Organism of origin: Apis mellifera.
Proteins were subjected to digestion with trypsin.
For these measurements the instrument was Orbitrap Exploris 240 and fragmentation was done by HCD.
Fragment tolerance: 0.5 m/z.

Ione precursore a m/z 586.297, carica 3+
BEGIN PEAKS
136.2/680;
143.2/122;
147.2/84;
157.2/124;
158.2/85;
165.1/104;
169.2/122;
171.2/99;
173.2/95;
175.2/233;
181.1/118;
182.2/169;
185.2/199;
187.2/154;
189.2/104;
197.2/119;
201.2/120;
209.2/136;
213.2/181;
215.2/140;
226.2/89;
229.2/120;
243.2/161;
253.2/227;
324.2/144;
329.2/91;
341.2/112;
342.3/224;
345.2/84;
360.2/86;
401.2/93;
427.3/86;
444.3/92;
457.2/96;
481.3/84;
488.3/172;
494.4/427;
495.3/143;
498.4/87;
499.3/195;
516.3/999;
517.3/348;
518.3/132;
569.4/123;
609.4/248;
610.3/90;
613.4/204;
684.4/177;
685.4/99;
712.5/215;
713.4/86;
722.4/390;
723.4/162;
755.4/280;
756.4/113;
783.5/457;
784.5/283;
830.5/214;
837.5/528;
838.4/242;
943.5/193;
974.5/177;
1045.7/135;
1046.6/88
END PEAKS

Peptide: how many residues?
15 residues in total.

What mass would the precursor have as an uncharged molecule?
1755.869 Da, the result of (m/z minus 1.00728) times 3.

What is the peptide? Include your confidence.
#1 RPFDPVAHDLDATFR - 99%

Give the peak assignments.
157.2 y1-H2O
175.2 y1
201.2 b3++
226.2 a2
401.2 b3
494.4 y4
495.3 y4 iso1
498.4 b4-H2O
499.3 b4-NH3
516.3 b4
517.3 b4 iso1
609.4 y5
610.3 y5 iso1
613.4 b5
712.5 b6
713.4 b6 iso1
722.4 y6
723.4 y6 iso1
783.5 b7
784.5 b7 iso1
837.5 y7
838.4 y7 iso1
974.5 y8
1045.7 y9
1046.6 y9 iso1

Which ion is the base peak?
m/z 516.3 corresponds to b4, i.e. the first 4 residues (RPFD), charge 1+.